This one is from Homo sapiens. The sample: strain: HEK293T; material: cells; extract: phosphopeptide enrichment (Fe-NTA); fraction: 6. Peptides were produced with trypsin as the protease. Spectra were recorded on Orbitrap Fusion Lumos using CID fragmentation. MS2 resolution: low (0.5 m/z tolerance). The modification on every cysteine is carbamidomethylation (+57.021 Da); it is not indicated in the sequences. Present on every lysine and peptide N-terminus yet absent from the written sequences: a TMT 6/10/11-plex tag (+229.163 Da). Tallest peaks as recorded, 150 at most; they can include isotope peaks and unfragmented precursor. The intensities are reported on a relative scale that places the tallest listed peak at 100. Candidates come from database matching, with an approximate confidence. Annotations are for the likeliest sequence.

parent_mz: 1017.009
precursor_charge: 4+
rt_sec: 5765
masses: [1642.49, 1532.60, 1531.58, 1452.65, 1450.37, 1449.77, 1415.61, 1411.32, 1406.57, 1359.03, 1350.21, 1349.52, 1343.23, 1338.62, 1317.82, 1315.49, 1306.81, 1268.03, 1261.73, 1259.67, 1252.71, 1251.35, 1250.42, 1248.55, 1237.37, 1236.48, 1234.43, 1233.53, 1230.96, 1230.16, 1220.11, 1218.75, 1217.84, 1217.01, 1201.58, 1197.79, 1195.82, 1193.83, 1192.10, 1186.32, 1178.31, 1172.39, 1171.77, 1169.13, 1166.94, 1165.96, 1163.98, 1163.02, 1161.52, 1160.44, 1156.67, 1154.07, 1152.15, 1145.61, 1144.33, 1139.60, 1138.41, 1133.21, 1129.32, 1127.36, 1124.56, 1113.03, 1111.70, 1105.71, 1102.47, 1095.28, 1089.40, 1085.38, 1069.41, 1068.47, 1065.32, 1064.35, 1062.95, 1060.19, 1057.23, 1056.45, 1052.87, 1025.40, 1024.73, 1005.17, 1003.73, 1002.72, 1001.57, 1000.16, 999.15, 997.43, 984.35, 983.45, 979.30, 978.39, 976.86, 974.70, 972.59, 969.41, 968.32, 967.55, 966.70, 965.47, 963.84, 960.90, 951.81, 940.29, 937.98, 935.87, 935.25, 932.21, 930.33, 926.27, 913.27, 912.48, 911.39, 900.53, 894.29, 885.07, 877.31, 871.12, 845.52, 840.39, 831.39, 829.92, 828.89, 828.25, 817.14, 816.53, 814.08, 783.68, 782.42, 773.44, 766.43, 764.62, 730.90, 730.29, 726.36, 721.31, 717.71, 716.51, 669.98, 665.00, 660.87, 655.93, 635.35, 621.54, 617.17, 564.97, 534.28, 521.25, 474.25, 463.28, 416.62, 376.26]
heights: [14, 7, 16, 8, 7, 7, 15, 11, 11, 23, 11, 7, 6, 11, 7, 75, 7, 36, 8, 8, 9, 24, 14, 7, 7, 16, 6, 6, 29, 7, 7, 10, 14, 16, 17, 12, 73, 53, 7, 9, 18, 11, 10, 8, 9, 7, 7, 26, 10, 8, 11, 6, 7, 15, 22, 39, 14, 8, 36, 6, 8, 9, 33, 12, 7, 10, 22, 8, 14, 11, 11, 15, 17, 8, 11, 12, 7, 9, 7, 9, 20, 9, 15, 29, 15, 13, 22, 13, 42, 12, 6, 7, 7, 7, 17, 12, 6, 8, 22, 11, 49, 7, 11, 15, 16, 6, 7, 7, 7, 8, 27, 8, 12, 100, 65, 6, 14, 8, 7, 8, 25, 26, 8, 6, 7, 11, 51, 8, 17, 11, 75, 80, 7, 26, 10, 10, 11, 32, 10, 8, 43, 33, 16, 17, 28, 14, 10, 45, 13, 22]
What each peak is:
- 376.26: y1
- 463.28: y2
- 534.28: y3
- 635.35: y4
- 782.42: y5
- 911.39: y6
- 1069.41: y8
- 1236.48: y9
- 840.39: y13^2
- 474.25: b2
- 831.39: b3
- 521.25: b5^2
- 564.97: b6^2
- 621.54: b7^2
- 665.00: b8^2
- 730.29: b9^2
- 885.07: b12^2
- 1000.16: b14^2
- 1129.32: b16^2
- 1193.83: b17^2
- 1315.49: b19^2
- 1642.49: b25^2
- 1338.62: y11-H3PO4
- 1156.67: y19-H3PO4^2
- 1449.77: b22-H3PO4^2
- 900.53: a4
- 912.48: y6 13C
- 1237.37: y9 13C
Putative IDs:
1) EDKPLSLSMPVITEEEENESLS[+79.9663]GTEFTASK, probability 60%
2) EDKPLSLSMPVITEEEENES[+79.9663]LSGTEFTASK, probability 30%
3) EDKPLSLSMPVITEEEENESLSGT[+79.9663]EFTASK, probability 5%
These differ only in where the modification sits.
Protein: snRNA-activating protein complex subunit 1 (SNAPC1, Q16533)
Precursor neutral mass: 4064.007 Da